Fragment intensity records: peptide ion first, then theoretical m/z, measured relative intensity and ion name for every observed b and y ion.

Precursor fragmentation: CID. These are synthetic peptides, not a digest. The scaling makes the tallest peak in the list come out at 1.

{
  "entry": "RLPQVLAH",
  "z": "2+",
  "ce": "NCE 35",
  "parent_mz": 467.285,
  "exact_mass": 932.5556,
  "peaks": [[156.077, 0.520, "y1"], [227.114, 0.180, "y2"], [270.192, 0.040, "b2"], [297.690, 0.030, "b5²⁺"], [340.198, 0.090, "y3"], [354.232, 0.090, "b6²⁺"], [367.245, 0.020, "b3"], [389.750, 0.030, "b7²⁺"], [439.266, 0.080, "y4"], [495.304, 0.070, "b4"], [567.325, 0.020, "y5"], [594.372, 0.190, "b5"], [664.378, 0.060, "y6"], [707.456, 0.330, "b6"], [777.462, 0.060, "y7"], [778.493, 1.000, "b7"]]
}

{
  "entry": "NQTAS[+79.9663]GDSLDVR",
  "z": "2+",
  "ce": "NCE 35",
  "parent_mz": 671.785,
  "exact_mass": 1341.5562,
  "peaks": [[243.109, 0.470, "b2"], [274.187, 0.540, "y2"], [344.156, 0.180, "b3"], [381.193, 0.060, "y7²⁺"], [389.214, 0.250, "y3"], [415.194, 0.160, "b4"], [464.692, 0.050, "y8²⁺"], [500.211, 0.040, "y9²⁺"], [502.298, 0.260, "y4"], [550.735, 0.050, "y10²⁺"], [582.192, 0.110, "b5"], [589.330, 0.110, "y5"], [614.764, 0.840, "y11²⁺"], [639.213, 0.450, "b6"], [754.240, 0.030, "b7"], [841.272, 0.580, "b8"], [928.377, 1.000, "y8"], [954.356, 0.030, "b9"], [999.414, 0.550, "y9"], [1069.383, 0.280, "b10"], [1100.462, 0.840, "y10"], [1168.452, 0.070, "b11"]]
}

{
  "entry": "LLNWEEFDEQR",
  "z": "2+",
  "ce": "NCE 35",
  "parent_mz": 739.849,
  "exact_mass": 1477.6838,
  "peaks": [[227.175, 0.072, "b2"], [303.178, 0.101, "y2"], [341.218, 0.130, "b3"], [412.183, 0.014, "y6²⁺"], [432.220, 0.188, "y3"], [527.298, 0.145, "b4"], [547.247, 0.377, "y4"], [569.744, 0.058, "y8²⁺"], [626.765, 0.348, "y9²⁺"], [656.340, 0.174, "b5"], [683.307, 0.203, "y10²⁺"], [694.315, 0.551, "y5"], [785.383, 0.087, "b6"], [823.358, 0.783, "y6"], [932.451, 0.101, "b7"], [952.401, 1.000, "y7"], [1047.478, 0.116, "b8"], [1138.480, 0.420, "y8"], [1176.521, 0.058, "b9"], [1252.523, 0.406, "y9"], [1304.579, 0.087, "b10"]]
}

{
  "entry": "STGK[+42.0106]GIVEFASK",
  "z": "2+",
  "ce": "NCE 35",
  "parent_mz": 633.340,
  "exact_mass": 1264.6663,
  "peaks": [[189.087, 0.020, "b2"], [234.145, 0.070, "y2"], [305.182, 0.080, "y3"], [416.214, 0.220, "b4"], [452.250, 0.220, "y4"], [473.235, 0.030, "b5"], [510.790, 0.120, "y9²⁺"], [539.301, 0.510, "y10²⁺"], [581.293, 0.360, "y5"], [586.320, 0.080, "b6"], [589.824, 0.060, "y11²⁺"], [680.361, 0.610, "y6"], [685.388, 0.060, "b7"], [793.445, 0.150, "y7"], [814.430, 0.070, "b8"], [850.467, 1.000, "y8"], [961.499, 0.050, "b9"], [1020.572, 0.050, "y9"], [1032.536, 0.080, "b10"], [1077.594, 0.190, "y10"], [1119.568, 0.030, "b11"]]
}

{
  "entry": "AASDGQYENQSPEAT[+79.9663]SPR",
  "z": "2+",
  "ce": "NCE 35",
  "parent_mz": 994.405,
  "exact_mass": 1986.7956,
  "peaks": [[345.140, 0.010, "b4"], [359.204, 0.170, "y3"], [530.221, 0.060, "b6"], [540.218, 0.060, "y4"], [611.255, 0.070, "y5"], [648.267, 0.020, "y11²⁺"], [693.284, 0.090, "b7"], [729.798, 0.030, "y12²⁺"], [740.297, 0.100, "y6"], [793.828, 0.030, "y13²⁺"], [822.326, 0.320, "b8"], [837.350, 1.000, "y7"], [879.852, 0.080, "y15²⁺"], [923.368, 0.120, "y16²⁺"], [924.382, 0.680, "y8"], [936.369, 0.390, "b9"], [958.887, 0.060, "y17²⁺"], [1064.428, 0.290, "b10"], [1151.460, 0.370, "b11"], [1166.484, 0.320, "y10"], [1295.526, 0.110, "y11"], [1377.555, 0.120, "b13"], [1448.592, 0.070, "b14"], [1458.590, 0.220, "y12"], [1643.670, 0.030, "y14"], [1716.638, 0.020, "b16"]]
}

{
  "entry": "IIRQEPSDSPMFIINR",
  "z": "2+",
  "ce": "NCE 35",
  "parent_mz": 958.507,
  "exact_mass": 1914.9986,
  "peaks": [[383.277, 0.040, "b3"], [511.335, 0.020, "b4"], [515.330, 0.020, "y4"], [627.811, 0.010, "b11²⁺"], [640.378, 0.190, "b5"], [662.398, 0.020, "y5"], [701.345, 0.030, "b12²⁺"], [737.430, 0.020, "b6"], [757.887, 0.020, "b13²⁺"], [767.372, 0.020, "y13²⁺"], [793.439, 0.020, "y6"], [824.462, 0.010, "b7"], [845.422, 0.020, "y14²⁺"], [871.451, 0.010, "b15²⁺"], [890.492, 0.070, "y7"], [901.965, 0.020, "y15²⁺"], [939.489, 1.000, "b8"], [977.524, 1.000, "y8"], [1026.521, 0.040, "b9"], [1092.551, 0.010, "y9"], [1254.615, 0.030, "b11"], [1276.635, 0.310, "y11"], [1401.683, 0.020, "b12"], [1405.678, 0.030, "y12"], [1514.767, 0.030, "b13"], [1533.737, 0.030, "y13"], [1627.851, 0.020, "b14"], [1741.894, 0.040, "b15"]]
}

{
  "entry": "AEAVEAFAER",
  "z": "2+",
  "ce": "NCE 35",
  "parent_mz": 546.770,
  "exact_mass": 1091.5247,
  "peaks": [[175.119, 0.030, "y1"], [201.087, 0.230, "b2"], [272.124, 0.290, "b3"], [304.162, 0.120, "y2"], [371.193, 0.340, "b4"], [375.199, 0.270, "y3"], [411.211, 0.040, "y7²⁺"], [446.730, 0.140, "y8²⁺"], [500.235, 0.260, "b5"], [511.251, 0.070, "y9²⁺"], [522.267, 0.370, "y4"], [571.272, 0.210, "b6"], [593.304, 0.480, "y5"], [718.341, 0.190, "b7"], [722.347, 1.000, "y6"], [789.378, 0.110, "b8"], [821.415, 0.290, "y7"], [892.452, 0.640, "y8"], [918.420, 0.070, "b9"]]
}

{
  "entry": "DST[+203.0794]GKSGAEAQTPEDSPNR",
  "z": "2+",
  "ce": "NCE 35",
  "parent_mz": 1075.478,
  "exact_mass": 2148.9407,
  "peaks": [[473.247, 0.100, "y4"], [814.369, 0.040, "y7"], [915.417, 0.030, "y8"], [974.448, 1.000, "y17²⁺"], [1017.964, 0.070, "y18²⁺"], [1036.443, 0.010, "b9"], [1114.512, 0.050, "y10"], [1371.614, 0.010, "y13"], [1458.646, 0.040, "y14"], [1677.709, 0.050, "b15"], [1947.889, 0.010, "y17"]]
}

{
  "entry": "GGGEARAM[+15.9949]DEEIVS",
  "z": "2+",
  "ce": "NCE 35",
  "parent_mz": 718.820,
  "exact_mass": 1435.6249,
  "peaks": [[528.253, 0.020, "b6"], [560.222, 0.130, "b11²⁺"], [599.290, 0.010, "b7"], [616.764, 0.690, "b12²⁺"], [666.298, 1.000, "b13²⁺"], [746.325, 0.030, "b8"], [861.352, 0.020, "b9"], [990.395, 0.020, "b10"], [1119.437, 0.070, "b11"], [1232.521, 0.110, "b12"]]
}